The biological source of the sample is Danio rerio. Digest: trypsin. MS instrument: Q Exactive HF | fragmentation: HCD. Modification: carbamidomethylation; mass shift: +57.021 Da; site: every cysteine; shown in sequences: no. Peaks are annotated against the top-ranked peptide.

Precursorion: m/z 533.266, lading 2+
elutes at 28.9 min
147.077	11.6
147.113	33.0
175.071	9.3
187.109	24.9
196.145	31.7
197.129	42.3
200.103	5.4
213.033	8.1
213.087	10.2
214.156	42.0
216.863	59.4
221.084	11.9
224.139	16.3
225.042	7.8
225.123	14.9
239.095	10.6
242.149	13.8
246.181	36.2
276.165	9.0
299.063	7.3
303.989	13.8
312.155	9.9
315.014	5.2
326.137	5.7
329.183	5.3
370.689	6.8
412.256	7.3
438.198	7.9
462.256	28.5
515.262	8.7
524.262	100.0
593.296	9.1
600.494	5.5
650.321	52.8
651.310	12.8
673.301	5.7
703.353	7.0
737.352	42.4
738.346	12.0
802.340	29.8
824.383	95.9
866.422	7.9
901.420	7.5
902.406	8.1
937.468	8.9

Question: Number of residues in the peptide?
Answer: Number of residues: 10.

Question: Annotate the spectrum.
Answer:
147.077 → int(SS-CO)
147.113 → y1
175.071 → int(SS)
214.156 → a2
224.139 → b2-H2O
225.123 → b2-NH3
242.149 → b2
246.181 → y2
312.155 → b3-NH3
329.183 → b3
462.256 → y4
524.262 → precursor-H2O++
593.296 → y5
650.321 → y6
673.301 → b7-H2O
737.352 → y7
802.340 → b8-H2O
824.383 → y8
937.468 → y9

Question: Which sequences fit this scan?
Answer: QLSSGMSEVK
Assignment confidence: 99%

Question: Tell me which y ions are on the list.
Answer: y1, y2, y4, y5, y6, y7, y8 and y9.

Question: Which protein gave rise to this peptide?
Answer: Heat shock protein beta-1 (hspb1, A4VAK4), residues 87 to 96.

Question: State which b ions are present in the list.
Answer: b2 and b3.